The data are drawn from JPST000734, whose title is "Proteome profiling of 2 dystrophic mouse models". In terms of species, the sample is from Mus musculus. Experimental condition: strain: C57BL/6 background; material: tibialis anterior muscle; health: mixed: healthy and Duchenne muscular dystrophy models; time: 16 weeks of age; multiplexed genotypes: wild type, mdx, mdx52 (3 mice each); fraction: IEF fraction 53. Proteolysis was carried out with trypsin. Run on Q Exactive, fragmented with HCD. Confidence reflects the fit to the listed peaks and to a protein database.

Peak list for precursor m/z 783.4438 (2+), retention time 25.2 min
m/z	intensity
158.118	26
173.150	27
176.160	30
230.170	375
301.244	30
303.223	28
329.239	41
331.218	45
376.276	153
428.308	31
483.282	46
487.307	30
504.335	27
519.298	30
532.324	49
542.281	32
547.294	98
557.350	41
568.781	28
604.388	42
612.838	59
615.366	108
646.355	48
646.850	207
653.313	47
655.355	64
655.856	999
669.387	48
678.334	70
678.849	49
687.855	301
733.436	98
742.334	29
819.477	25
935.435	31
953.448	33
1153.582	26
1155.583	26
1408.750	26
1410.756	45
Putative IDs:
* [TMT6plex]-TSEVTSQK[Succinyl]K[TMT6plex], probability 0.40
Peaks accounted for:
- y1+, 376.276
- y2+, 604.388
- y4+, 819.477
- b1+, 331.218
- b3+, 547.294
- b4+, 646.355
- a1+, 303.223
- a3+, 519.298
- whole tag, 230.170